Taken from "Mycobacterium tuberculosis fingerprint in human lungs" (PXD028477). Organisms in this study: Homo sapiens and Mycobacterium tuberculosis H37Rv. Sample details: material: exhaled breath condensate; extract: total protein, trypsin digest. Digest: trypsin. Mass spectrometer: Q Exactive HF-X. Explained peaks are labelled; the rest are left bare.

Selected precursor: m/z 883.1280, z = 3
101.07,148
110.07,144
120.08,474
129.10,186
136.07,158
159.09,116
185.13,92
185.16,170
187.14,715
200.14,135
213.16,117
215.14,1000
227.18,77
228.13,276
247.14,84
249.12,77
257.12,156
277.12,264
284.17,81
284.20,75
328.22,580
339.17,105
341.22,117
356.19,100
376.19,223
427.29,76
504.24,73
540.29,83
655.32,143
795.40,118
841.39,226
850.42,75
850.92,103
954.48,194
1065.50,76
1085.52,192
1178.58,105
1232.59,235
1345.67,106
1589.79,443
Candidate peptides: none found